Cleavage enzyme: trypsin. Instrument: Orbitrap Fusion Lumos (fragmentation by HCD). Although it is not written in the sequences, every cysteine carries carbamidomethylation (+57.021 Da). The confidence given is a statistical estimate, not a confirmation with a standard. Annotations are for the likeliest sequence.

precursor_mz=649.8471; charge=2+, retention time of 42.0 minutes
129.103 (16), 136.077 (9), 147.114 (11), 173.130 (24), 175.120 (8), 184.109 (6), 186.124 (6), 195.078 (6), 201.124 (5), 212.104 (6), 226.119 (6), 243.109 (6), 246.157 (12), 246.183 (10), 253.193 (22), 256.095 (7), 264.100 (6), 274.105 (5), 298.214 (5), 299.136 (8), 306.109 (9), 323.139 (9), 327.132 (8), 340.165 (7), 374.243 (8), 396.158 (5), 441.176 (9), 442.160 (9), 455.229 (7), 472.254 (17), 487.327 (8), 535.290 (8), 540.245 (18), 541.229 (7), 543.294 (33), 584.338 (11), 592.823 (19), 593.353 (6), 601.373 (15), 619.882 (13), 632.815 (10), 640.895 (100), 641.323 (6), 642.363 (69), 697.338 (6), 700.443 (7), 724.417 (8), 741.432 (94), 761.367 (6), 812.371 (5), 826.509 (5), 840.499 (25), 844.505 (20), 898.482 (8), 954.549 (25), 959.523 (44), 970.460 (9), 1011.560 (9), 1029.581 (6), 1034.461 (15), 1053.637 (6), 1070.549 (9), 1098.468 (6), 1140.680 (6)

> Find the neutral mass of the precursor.
1297.680 Da, which is the difference m/z − 1.00728 multiplied by 2.

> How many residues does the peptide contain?
Residues: 12.

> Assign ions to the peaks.
- y1, 147.114
- y2, 246.183
- y3, 374.243
- y4, 487.327
- y5, 601.373
- y6, 700.443
- y8, 844.505
- y9, 959.523
- y11 2+, 592.823
- b2, 212.104
- b3, 340.165
- y1-H2O, 129.103
- y5-NH3, 584.338
- y10-NH3, 1070.549
- y10-H2O 2+, 535.290
- b2-NH3, 195.078
- b3-NH3, 323.139
- a2, 184.109
- prec-NH3 2+, 641.323

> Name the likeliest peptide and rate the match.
{"NPQN[Deamidated]GSVNLQVK": "99%"}

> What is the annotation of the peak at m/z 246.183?
The peak at m/z 246.183 belongs to y2, i.e. the last 2 residues (VK), charge 1+.